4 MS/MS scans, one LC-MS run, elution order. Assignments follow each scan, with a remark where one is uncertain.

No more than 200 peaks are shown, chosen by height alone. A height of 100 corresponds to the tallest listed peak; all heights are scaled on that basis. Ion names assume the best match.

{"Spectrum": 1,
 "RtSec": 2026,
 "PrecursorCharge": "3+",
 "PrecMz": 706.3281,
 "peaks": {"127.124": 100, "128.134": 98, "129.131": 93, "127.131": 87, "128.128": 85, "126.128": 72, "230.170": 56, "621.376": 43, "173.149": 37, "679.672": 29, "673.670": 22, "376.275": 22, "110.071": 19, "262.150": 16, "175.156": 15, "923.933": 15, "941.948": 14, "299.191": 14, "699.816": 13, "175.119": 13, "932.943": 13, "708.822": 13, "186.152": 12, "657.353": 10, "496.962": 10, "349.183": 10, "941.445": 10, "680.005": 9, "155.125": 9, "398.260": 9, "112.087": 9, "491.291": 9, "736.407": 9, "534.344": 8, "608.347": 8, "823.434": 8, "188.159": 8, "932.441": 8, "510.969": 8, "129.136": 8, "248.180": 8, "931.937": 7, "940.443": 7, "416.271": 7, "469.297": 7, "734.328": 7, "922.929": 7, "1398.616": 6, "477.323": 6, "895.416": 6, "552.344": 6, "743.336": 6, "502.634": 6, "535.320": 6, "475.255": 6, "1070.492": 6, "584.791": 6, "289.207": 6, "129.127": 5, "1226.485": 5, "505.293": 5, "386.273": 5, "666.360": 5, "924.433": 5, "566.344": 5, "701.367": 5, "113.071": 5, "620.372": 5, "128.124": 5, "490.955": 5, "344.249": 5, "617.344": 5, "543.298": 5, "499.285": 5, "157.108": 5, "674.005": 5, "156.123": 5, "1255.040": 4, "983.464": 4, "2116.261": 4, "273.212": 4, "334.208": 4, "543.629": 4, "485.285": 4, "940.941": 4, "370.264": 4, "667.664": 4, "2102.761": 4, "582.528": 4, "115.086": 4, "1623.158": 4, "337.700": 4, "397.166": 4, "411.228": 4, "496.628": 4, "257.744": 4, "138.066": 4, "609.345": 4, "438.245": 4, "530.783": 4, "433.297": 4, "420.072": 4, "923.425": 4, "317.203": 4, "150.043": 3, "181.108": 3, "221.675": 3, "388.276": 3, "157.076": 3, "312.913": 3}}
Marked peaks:
127.124 → reporter
128.134 → reporter
129.131 → reporter
127.131 → reporter
128.128 → reporter
126.128 → reporter
230.170 → intact tag
621.376 → y4+
673.670 → precursor-H3PO4+++
376.275 → y1+
110.071 → Imm-H
699.816 → b10-H3PO4++
398.260 → b2-H3PO4+
112.087 → Imm-R-NH3
736.407 → y5+
534.344 → y3+
823.434 → y6+
129.136 → reporter
734.328 → y11-NH3++
1398.616 → b10-H3PO4+
477.323 → y2+
743.336 → b11-H3PO4++
535.320 → b3-H3PO4+
475.255 → b6-H3PO4++
1070.492 → y8+
129.127 → reporter
128.124 → reporter
674.005 → precursor-H3PO4+++ isotope
983.464 → y7+
397.166 → b1+
What it could be:
* [+229.1629]-S[+79.9663]VHREESC[+57.0215]SDSGTK[+229.1629] (99%)
Error: -1.8 ppm
Backbone bonds with an ion: 9 of 13
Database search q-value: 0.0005

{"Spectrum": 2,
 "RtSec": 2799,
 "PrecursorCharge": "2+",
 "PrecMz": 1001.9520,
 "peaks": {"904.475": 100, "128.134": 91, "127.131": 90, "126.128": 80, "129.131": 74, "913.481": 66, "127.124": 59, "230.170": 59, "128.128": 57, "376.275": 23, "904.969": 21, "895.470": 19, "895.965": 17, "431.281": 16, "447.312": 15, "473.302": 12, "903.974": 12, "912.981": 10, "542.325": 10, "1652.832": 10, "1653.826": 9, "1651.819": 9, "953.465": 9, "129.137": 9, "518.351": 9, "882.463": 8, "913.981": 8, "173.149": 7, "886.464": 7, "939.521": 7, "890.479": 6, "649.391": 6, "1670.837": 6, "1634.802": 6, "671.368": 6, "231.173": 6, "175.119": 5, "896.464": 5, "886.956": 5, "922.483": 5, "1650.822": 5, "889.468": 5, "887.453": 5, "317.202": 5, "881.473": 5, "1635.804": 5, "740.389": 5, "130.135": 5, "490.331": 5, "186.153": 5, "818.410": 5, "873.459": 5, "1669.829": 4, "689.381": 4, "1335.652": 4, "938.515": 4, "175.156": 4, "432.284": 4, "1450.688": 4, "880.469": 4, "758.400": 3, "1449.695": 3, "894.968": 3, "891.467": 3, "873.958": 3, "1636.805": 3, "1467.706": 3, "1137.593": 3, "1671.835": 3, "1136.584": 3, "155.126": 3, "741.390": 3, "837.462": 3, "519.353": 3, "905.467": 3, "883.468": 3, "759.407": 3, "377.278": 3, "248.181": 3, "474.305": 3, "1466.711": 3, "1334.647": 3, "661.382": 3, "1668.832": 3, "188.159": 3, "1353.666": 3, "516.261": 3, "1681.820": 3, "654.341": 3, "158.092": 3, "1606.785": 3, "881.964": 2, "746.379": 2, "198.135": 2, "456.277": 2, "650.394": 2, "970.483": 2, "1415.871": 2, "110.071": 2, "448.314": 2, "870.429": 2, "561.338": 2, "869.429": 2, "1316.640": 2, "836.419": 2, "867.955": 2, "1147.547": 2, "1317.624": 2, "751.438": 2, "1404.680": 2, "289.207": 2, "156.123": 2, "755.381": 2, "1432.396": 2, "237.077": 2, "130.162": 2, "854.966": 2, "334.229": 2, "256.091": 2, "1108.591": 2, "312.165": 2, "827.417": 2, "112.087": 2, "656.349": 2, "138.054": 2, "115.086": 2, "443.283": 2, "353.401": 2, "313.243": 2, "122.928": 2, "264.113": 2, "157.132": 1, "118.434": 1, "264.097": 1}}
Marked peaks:
128.134 → reporter
127.131 → reporter
126.128 → reporter
129.131 → reporter
127.124 → reporter
230.170 → intact tag
128.128 → reporter
376.275 → y1+
447.312 → y2+
473.302 → b2+
542.325 → b3-H3PO4+
129.137 → reporter
518.351 → y3+
649.391 → y4+
671.368 → b4-H3PO4+
231.173 → intact tag isotope
317.202 → b1+
130.135 → reporter
938.515 → y7+
1137.593 → y9-H3PO4+ isotope
1136.584 → y9-H3PO4+
837.462 → y6+
519.353 → y3+ isotope
377.278 → y1+ isotope
474.305 → b2+ isotope
456.277 → b2-NH3+
650.394 → y4+ isotope
448.314 → y2+ isotope
289.207 → a1+
112.087 → Imm-R-NH3
What it could be:
* [+229.1629]-SRS[+79.9663]ES[+79.9663]ETSTMAAK[+229.1629] (40%)
* [+229.1629]-SRS[+79.9663]ESET[+79.9663]STMAAK[+229.1629] (35%)
* [+229.1629]-SRSES[+79.9663]ET[+79.9663]STMAAK[+229.1629] (10%)
These differ only in where the modification sits.

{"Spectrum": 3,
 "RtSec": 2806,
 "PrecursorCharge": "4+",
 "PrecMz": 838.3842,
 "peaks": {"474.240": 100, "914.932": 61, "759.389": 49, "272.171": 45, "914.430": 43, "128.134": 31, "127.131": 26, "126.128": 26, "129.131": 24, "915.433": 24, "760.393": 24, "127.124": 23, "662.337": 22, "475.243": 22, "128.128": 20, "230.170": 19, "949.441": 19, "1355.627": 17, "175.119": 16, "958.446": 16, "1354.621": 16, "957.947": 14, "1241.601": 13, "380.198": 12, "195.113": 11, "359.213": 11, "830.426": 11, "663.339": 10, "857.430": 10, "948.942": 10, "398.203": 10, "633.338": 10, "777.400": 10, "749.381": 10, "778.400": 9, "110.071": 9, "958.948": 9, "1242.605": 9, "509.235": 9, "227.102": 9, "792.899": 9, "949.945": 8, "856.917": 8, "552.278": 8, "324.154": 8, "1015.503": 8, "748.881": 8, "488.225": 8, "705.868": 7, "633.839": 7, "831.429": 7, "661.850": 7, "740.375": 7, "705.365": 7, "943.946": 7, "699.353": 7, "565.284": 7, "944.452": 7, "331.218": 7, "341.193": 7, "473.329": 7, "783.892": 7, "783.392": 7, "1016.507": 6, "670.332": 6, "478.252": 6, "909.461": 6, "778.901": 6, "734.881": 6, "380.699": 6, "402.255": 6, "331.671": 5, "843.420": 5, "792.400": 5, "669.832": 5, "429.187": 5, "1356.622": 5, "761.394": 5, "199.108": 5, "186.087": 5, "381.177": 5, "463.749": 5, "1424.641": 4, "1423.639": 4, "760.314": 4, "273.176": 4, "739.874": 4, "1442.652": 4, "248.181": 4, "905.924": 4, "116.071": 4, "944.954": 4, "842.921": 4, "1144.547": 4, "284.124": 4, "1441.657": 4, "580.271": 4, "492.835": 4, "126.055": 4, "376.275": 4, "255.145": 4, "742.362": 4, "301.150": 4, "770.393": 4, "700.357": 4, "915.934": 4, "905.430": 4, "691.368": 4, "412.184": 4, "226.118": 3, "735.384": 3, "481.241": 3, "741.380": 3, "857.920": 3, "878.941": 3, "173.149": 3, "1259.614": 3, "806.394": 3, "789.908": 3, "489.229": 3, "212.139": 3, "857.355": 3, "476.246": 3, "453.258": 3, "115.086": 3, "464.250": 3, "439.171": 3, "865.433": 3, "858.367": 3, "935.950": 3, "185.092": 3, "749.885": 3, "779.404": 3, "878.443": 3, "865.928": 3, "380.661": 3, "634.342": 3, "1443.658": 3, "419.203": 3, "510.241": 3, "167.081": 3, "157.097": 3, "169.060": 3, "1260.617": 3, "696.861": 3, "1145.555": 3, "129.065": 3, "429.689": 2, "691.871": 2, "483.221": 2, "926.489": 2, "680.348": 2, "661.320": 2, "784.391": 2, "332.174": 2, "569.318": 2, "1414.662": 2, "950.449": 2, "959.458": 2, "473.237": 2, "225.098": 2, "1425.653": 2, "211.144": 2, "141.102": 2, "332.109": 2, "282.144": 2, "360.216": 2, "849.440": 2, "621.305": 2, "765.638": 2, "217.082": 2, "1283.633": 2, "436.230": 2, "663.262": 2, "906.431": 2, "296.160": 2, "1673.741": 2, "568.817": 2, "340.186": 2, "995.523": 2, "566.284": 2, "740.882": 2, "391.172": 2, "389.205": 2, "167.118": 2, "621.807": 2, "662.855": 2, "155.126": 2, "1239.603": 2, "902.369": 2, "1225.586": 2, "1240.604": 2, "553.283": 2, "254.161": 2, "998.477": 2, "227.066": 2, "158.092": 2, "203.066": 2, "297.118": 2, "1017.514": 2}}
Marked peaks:
474.240 → b2+
914.932 → b15++ isotope
759.389 → y7-H3PO4+
272.171 → y2+
914.430 → b15++
128.134 → reporter
127.131 → reporter
126.128 → reporter
129.131 → reporter
915.433 → b15++ 2nd isotope
760.393 → y7-H3PO4+ isotope
127.124 → reporter
662.337 → y6-H3PO4+
475.243 → b2+ isotope
128.128 → reporter
230.170 → intact tag
949.441 → b16-NH3++
175.119 → y1+
958.446 → b16++ isotope
957.947 → b16++
1241.601 → y12-H3PO4+
380.198 → y7-H3PO4++
195.113 → PP internal
359.213 → b1+
830.426 → y8-H3PO4+
663.339 → y6-H3PO4+ isotope
948.942 → b16-H2O++
633.338 → b9++
749.381 → b12++ isotope
110.071 → Imm-H
958.948 → b16++ 2nd isotope
1242.605 → y12-H3PO4+ isotope
509.235 → PPEGQ internal
227.102 → PE internal
792.899 → b13++ isotope
949.945 → b16-NH3++ isotope
856.917 → b14++
324.154 → PPE internal
1015.503 → y10-H3PO4+
748.881 → b12++
705.868 → b11++ isotope
633.839 → b9++ isotope
831.429 → y8-H3PO4+ isotope
661.850 → b10++
740.375 → b12-H2O++ isotope
705.365 → b11++
699.353 → b4+
565.284 → y5-H3PO4+
331.218 → a1+
341.193 → y3-H3PO4+
783.892 → b13-H2O++ isotope
783.392 → b13-H2O++
1016.507 → y10-H3PO4+ isotope
670.332 → y13-H3PO4++ isotope
478.252 → y4-H3PO4+
909.461 → b6-NH3+
380.699 → y7-H3PO4++ isotope
331.671 → y6-H3PO4++
792.400 → b13++
669.832 → y13-H3PO4++
429.187 → y7++
761.394 → y7-H3PO4+ 2nd isotope
199.108 → PE-CO internal
186.087 → GQ internal
381.177 → PPEG internal
463.749 → b6++
760.314 → y6+
273.176 → y2+ isotope
739.874 → b12-H2O++
905.924 → b15-H2O++ isotope
1144.547 → y11-H3PO4+
284.124 → PEG internal
580.271 → PPEGQA internal
255.145 → y2-NH3+
770.393 → b5+
700.357 → b4+ isotope
915.934 → b15++ 3rd isotope
905.430 → b15-H2O++
412.184 → DPQA internal
226.118 → PQ internal
741.380 → b12-H2O++ 3rd isotope
476.246 → b2+ 2nd isotope
453.258 → PQAR internal
464.250 → b6++ isotope
439.171 → y3+
185.092 → SP internal
749.885 → b12++ 2nd isotope
380.661 → y6++
634.342 → b9++ 2nd isotope
419.203 → PPSH internal
510.241 → PPEGQ internal isotope
167.081 → SP-H2O internal
157.097 → SP-CO internal
1145.555 → y11-H3PO4+ isotope
429.689 → y7++ isotope
483.221 → PEGQA internal
926.489 → b6+
784.391 → b13-H2O++ 2nd isotope
332.174 → y6-H3PO4++ isotope
569.318 → b8++ isotope
950.449 → b16-NH3++ 2nd isotope
959.458 → b16++ 3rd isotope
225.098 → SH internal
211.144 → PL internal
332.109 → SED internal
282.144 → SPP internal
360.216 → b1+ isotope
621.305 → y12-H3PO4++
217.082 → SE internal
663.262 → y5+
906.431 → b15-H2O++ 2nd isotope
568.817 → b8++
340.186 → PLE internal
566.284 → y5-H3PO4+ isotope
740.882 → b12-H2O++ 2nd isotope
167.118 → PP-CO internal
621.807 → y12-H3PO4++ isotope
254.161 → y2-H2O+
158.092 → y1-NH3+
203.066 → DS internal
1017.514 → y10-H3PO4+ 2nd isotope
What it could be:
* [+229.1629]-EDPQARPLEGSSSEDSPPEGQAPPSHS[+79.9663]PR (99%)
Error: +0.8 ppm
Backbone bonds with an ion: 20 of 28
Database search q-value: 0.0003

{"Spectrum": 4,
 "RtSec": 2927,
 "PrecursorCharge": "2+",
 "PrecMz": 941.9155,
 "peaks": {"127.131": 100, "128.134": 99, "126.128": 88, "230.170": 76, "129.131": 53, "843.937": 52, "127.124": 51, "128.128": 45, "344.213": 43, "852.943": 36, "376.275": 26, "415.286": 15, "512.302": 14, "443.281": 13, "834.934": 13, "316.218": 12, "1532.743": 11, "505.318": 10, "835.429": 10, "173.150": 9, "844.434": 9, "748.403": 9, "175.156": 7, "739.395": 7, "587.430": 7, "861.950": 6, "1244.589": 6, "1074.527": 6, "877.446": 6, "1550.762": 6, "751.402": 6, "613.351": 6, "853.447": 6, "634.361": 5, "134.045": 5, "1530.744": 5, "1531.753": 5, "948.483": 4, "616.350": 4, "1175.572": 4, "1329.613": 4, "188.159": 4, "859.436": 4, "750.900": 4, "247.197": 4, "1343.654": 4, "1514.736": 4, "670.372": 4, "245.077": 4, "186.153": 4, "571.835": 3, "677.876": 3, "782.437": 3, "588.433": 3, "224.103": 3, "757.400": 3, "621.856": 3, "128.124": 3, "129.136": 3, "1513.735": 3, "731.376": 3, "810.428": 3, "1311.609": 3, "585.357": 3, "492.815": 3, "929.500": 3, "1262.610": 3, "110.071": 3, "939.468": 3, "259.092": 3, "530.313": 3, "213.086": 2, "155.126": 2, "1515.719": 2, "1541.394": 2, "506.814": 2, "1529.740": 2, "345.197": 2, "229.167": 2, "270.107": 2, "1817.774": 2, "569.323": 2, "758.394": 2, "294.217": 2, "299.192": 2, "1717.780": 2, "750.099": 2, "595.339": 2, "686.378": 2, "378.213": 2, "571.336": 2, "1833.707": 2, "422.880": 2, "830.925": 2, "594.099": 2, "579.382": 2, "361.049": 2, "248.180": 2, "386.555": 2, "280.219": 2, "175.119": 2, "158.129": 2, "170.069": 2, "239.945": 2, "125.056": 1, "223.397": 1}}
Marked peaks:
127.131 → reporter
128.134 → reporter
126.128 → reporter
230.170 → intact tag
129.131 → reporter
127.124 → reporter
128.128 → reporter
344.213 → b1+
376.275 → y1+
415.286 → a2+
512.302 → b3-H3PO4+
443.281 → b2+
316.218 → a1+
505.318 → y2+
748.403 → y4+
1074.527 → y8-H3PO4+
877.446 → y5+
613.351 → b4-H3PO4+
634.361 → y3+
948.483 → y6+
616.350 → y3-H2O+
1175.572 → y9-H3PO4+
859.436 → y5-H2O+
670.372 → b5-H3PO4+
128.124 → reporter
129.136 → reporter
731.376 → y4-NH3+
What it could be:
* [+229.1629]-NVS[+79.9663]TGS[+79.9663]AENEEK[+229.1629] (85%)
* [+229.1629]-NVST[+79.9663]GS[+79.9663]AENEEK[+229.1629] (10%)
These differ only in where the modification sits.
Error: +0.0 ppm
Backbone bonds with an ion: 8 of 11

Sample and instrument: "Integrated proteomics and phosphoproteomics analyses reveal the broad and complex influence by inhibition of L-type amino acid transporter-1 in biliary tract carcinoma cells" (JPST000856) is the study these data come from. Sample origin: Homo sapiens. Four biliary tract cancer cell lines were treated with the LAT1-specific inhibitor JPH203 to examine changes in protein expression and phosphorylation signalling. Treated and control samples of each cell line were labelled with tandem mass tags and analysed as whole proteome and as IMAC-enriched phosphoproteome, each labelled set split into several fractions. Conditions of this sample: strain: KKU-055; material: biliary tract cancer cells; extract: IMAC phosphopeptide enrichment. Proteins were cut into peptides with trypsin. Instrument: Q Exactive.